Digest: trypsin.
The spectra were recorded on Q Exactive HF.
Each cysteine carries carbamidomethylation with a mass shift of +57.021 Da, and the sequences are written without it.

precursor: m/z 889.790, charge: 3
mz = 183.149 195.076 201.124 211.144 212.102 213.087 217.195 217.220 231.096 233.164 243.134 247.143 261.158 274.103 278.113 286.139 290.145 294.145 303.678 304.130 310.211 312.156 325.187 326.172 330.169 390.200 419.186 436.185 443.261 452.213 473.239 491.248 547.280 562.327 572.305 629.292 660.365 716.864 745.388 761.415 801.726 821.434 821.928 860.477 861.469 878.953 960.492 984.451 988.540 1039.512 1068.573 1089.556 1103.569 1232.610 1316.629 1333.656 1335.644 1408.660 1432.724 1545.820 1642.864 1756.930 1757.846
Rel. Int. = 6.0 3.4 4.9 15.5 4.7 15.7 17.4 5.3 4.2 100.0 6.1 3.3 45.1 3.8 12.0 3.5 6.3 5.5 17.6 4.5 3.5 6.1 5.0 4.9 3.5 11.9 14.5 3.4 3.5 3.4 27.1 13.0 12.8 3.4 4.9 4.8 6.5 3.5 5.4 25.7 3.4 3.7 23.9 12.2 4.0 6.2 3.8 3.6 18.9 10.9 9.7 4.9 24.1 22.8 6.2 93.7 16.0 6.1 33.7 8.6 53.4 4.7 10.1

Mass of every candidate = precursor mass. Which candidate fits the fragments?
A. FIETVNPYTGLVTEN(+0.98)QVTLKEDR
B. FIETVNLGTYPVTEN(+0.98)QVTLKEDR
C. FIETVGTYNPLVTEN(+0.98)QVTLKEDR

Result: C, FIETVGTYNPLVTEN(+0.98)QVTLKEDR.

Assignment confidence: 95%
Identified fragments: 290.145 -> y2 | 419.186 -> y3 | 547.280 -> y4 | 660.365 -> y5 | 761.415 -> y6 | 860.477 -> y7 | 988.540 -> y8 | 1103.569 -> y9 | 1232.610 -> y10 | 1333.656 -> y11 | 1432.724 -> y12 | 716.864 -> y12 2+ | 1545.820 -> y13 | 1642.864 -> y14 | 821.928 -> y14 2+ | 878.953 -> y15 2+ | 960.492 -> y16 2+ | 1039.512 -> y18 2+ | 261.158 -> b2 | 390.200 -> b3 | 491.248 -> b4 | 1316.629 -> y11-NH3 | 473.239 -> b4-H2O | 572.305 -> b5-H2O | 233.164 -> a2 | 183.149 -> internal-PL-CO | 201.124 -> internal-TV | 211.144 -> internal-PL | 212.102 -> internal-NP | 213.087 -> internal-ET-H2O | 231.096 -> internal-ET | 243.134 -> internal-IE | 278.113 -> internal-YN | 310.211 -> internal-PLV | 325.187 -> internal-NPL